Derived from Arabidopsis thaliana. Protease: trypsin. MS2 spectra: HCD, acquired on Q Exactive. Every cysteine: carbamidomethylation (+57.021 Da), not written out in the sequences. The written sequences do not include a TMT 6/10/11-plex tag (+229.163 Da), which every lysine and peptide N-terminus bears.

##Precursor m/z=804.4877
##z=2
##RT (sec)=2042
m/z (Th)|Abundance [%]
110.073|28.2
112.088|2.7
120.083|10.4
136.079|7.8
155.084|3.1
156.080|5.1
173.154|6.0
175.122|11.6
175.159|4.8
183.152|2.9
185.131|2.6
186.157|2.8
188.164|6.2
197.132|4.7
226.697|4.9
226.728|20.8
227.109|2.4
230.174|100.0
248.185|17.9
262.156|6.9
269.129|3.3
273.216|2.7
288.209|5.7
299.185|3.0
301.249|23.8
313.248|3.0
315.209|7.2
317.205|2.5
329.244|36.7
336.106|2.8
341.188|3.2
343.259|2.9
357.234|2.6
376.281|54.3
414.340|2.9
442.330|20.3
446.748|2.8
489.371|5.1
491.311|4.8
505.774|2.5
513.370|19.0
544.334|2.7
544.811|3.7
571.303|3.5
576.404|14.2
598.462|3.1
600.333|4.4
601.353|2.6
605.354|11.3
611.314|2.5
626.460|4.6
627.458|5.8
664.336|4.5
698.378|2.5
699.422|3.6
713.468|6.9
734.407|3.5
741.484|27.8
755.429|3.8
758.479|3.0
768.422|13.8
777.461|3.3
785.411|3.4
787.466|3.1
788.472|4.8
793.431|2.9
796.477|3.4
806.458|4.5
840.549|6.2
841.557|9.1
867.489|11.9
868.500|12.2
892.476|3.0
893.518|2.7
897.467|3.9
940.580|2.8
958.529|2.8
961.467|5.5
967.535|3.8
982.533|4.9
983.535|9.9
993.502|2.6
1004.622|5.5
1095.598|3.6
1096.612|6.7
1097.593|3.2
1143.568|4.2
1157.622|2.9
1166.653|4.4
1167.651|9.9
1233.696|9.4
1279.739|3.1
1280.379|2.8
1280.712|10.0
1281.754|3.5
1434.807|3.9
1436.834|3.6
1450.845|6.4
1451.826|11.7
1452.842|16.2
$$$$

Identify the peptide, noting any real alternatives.
  VLALDVYNDK	0.99

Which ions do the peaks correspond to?
136.079 Y immonium, 230.174 tag ion, 301.249 a1, 329.244 b1, 376.281 y1, 414.340 a2, 442.330 b2, 491.311 y2, 513.370 b3, 598.462 a4, 605.354 y3, 626.460 b4, 741.484 b5, 768.422 y4, 840.549 b6, 867.489 y5, 868.500 y5+i, 982.533 y6, 1095.598 y7, 1166.653 y8, 1279.739 y9

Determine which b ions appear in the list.
b1, b2, b3, b4, b5 and b6.